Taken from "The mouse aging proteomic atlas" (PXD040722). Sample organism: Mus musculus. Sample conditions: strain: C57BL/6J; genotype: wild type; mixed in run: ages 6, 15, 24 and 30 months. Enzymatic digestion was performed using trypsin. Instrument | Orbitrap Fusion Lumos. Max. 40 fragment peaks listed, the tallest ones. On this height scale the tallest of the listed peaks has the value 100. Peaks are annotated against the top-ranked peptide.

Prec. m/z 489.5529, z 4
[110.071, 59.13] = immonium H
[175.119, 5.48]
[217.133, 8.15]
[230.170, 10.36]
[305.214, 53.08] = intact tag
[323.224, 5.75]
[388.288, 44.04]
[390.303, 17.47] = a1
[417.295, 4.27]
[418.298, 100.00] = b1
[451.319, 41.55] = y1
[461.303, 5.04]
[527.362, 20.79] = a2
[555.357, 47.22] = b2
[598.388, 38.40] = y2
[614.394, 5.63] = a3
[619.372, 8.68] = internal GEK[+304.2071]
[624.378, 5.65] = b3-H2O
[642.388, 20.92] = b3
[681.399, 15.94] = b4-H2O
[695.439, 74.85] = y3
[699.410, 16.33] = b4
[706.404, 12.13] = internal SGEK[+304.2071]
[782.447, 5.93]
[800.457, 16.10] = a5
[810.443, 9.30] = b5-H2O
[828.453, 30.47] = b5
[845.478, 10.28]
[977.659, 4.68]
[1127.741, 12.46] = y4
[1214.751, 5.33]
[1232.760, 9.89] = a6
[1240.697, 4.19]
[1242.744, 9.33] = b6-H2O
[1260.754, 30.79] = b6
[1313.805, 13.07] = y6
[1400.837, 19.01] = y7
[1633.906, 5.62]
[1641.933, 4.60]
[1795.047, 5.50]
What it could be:
1. [+304.2071]-LHSGEK[+304.2071]PFK[+304.2071]	0.50
2. [+304.2071]-IHSGEK[+304.2071]PFK[+304.2071]	0.50